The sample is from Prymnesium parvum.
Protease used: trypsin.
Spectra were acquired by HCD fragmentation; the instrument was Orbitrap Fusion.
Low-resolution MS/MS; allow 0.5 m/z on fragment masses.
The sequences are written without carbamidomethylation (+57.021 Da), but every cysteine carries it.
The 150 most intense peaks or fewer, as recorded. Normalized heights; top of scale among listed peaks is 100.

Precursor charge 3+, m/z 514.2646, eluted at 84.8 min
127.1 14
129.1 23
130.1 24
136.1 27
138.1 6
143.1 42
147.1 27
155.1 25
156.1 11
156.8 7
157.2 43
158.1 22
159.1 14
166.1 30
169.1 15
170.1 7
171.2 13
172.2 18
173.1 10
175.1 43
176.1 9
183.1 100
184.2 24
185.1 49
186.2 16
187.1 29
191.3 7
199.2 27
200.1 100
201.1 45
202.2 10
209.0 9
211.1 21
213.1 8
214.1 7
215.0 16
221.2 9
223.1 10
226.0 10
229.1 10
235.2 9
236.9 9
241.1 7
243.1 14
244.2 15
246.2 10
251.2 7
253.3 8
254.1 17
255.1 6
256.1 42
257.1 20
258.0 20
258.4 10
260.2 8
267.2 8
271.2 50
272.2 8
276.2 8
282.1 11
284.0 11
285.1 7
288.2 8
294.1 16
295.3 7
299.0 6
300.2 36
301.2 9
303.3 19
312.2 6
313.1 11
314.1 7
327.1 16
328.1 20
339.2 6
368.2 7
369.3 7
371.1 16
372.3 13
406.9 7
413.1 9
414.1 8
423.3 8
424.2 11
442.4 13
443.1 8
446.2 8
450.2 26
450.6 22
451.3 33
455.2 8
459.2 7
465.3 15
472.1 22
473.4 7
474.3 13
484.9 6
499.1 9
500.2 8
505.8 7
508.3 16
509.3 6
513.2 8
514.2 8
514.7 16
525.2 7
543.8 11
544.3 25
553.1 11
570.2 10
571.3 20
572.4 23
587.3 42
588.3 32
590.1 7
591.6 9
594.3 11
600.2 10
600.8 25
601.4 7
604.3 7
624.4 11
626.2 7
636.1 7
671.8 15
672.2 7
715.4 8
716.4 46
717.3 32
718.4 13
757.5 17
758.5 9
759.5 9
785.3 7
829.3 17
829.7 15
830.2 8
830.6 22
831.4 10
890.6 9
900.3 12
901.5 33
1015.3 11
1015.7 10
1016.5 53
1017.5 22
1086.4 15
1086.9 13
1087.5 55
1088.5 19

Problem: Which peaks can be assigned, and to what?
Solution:
183.1	b2-NH3
200.1	b2
271.2	b3
716.4	y5
157.2	y1-H2O
175.1	y1
587.3	y4
450.2	y3
303.3	y2
172.2	a2
254.1	b3-NH3
243.1	a3
543.8	y9 2+
600.2	y10 2+
570.2	y4-NH3
455.2	b5
312.2	b7-H2O 2+

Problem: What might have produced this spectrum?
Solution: AQAALADALEHFQR [firm]

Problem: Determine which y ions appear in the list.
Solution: y1, y2, y3, y4, y5, y9 and y10.